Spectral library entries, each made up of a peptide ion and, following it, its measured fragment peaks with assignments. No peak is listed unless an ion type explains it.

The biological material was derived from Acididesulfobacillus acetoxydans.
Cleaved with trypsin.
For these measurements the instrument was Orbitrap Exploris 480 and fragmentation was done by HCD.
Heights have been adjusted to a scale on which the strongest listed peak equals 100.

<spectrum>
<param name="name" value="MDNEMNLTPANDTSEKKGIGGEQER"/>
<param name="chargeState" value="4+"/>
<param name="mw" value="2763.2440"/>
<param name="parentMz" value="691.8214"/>
<m_z>104.053 141.102 169.099 175.121 228.136 244.095 247.076 359.121 361.120 398.169 490.164 605.970 621.210 639.651 657.302 675.312 709.867 735.249 767.389 767.887 788.389 815.894 824.401 831.305 845.421 848.334 859.924 899.448 899.935 908.452 958.978 973.507 1072.541</m_z>
<height>13.5 2.8 4.7 3.6 4.8 3.3 6.2 2.8 6.0 3.1 7.3 35.3 3.3 15.2 2.8 11.7 6.3 10.4 6.9 7.2 3.5 4.4 18.9 5.0 17.1 7.5 15.2 6.8 11.0 100.0 15.4 4.8 5.4</height>
<ann>"M immonium" "int. PA-CO" "int. PA" "y1" "int. NL" "int. NE" "b2" "int. DNE" "b3" "int. PAND" "b4" "y17+++" "b5" "y18+++" "y6-H2O" "y6" "y13++" "b6" "y14++" "y14++ iso1" "y7" "y15-NH3++" "y15++" "b7-NH3" "y8" "b7" "y16++" "y17-H2O++" "y17-NH3++" "y17++" "y18++" "y9" "y20++"</ann>
</spectrum>
ID confidence: confident